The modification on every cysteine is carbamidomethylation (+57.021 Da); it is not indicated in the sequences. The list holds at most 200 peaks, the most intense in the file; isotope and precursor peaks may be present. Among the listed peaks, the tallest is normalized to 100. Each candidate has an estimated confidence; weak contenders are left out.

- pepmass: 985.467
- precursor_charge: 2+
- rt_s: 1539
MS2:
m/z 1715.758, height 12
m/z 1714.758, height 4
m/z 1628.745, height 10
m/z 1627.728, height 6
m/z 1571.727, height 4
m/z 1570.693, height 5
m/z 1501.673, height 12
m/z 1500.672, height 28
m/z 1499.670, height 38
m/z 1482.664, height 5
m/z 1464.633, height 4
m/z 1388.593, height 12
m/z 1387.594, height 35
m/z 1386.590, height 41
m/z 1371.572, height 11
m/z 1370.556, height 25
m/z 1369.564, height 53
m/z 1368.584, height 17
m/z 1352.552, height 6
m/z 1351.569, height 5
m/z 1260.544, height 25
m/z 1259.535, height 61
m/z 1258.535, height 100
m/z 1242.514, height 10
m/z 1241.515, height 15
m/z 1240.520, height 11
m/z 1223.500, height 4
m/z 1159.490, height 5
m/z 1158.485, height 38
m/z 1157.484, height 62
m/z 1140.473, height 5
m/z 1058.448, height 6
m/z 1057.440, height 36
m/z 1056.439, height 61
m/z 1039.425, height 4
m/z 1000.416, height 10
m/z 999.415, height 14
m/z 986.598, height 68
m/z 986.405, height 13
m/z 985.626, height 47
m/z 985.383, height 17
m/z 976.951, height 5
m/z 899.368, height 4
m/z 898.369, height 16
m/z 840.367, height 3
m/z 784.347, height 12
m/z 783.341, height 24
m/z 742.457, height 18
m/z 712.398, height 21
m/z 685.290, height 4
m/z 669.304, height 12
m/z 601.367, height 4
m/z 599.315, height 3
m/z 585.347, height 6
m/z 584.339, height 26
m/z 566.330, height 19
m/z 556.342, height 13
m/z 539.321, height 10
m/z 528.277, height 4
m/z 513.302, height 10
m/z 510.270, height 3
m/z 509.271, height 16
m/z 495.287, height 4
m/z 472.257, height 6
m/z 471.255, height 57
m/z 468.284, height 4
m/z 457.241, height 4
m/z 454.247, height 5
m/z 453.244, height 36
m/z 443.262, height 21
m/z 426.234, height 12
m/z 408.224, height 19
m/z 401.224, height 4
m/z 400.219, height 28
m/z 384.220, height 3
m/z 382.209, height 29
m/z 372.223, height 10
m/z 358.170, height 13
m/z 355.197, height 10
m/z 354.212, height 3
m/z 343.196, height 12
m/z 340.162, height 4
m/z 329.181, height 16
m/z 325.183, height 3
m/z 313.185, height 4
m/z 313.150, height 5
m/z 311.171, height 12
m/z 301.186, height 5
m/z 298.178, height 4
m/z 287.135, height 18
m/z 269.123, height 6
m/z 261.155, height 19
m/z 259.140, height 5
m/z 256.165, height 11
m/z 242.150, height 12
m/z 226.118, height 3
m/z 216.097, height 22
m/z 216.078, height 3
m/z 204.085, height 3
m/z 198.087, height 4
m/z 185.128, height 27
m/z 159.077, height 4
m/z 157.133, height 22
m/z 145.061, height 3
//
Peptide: ALASGALQTTGTDNCTFNK
Estimated confidence: near certain, 99%
PTMs: only the fixed ones | Calculated mass: 1968.9211 Da | Backbone bonds with an ion: 16 of 18 | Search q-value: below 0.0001 | Protein match: dihydropyrimidinase (NEZAVI_LOCUS15669, A0A9P0MZF7) | Location: 323-341 | Species: Nezara viridula | Measured neutral mass: 1968.919 Da | Order taken from the database: A1-L2, N18-K19
Ions assigned:
mz,ion
261.155,y2
408.224,y3
509.271,y4
669.304,y5
783.341,y6
898.369,y7
999.415,y8
1056.439,y9
1157.484,y10
1258.535,y11
1386.590,y12
1499.670,y13
1627.728,y15
1714.758,y16
185.128,b2
256.165,b3
343.196,b4
400.219,b5
471.255,b6
584.339,b7
712.398,b8
1240.520,y11-H2O
1241.515,y11-NH3
1368.584,y12-H2O
1369.564,y12-NH3
685.290,y12-NH3²⁺
325.183,b4-H2O
382.209,b5-H2O
453.244,b6-H2O
566.330,b7-H2O
157.133,a2
372.223,a5
443.262,a6
556.342,a7
976.951,prec-NH3²⁺
145.061,internal-SG
159.077,internal-AS
198.087,internal-ASG-H2O
216.097,internal-ASG
242.150,internal-LQ
287.135,internal-ASGA
313.185,internal-ALQ
329.181,internal-LASG
401.224,b5+i
454.247,b6-H2O+i
472.257,b6+i
510.270,y4+i
585.347,b7+i
784.347,y6+i
899.368,y7+i
1000.416,y8+i
1057.440,y9+i
1058.448,y9+2i
1158.485,y10+i
1159.490,y10+2i
1242.514,y11-NH3+i
1259.535,y11+i
1260.544,y11+2i
1370.556,y12-NH3+i
1387.594,y12+i
1388.593,y12+2i
1500.672,y13+i
1501.673,y13+2i
1628.745,y15+i

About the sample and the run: The sample was obtained from Nezara viridula. Sample conditions: material: salivary glands; sex and stage: mature female; extract: soluble protein extract, trypsin digest. Protein cleavage by trypsin. Data were collected on Q Exactive Plus.